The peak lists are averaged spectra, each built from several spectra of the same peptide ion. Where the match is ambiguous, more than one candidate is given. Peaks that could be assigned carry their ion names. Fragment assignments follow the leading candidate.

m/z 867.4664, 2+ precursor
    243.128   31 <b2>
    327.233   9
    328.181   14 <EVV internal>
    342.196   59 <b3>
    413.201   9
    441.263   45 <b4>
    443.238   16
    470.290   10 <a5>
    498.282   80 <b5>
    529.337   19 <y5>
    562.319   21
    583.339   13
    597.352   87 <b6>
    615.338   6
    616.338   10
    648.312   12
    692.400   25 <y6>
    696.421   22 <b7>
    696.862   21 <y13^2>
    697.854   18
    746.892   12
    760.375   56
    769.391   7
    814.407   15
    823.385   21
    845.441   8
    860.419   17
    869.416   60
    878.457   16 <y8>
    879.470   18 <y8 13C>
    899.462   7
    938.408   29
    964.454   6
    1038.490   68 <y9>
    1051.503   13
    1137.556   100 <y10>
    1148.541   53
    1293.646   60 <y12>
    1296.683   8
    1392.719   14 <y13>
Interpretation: IEVVGVVC(cam)DAYLAVAR
Estimated confidence: confident, 99%
Alternative assignments: none in contention
Modified residues: carbamidomethylation on C8
Elemental formula: C77H128N20O23S
Theoretical neutral mass: 1732.9182 Da
Backbone bonds with an ion: 9 of 15

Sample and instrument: This one is from Zea mays. Fragmentation | CID.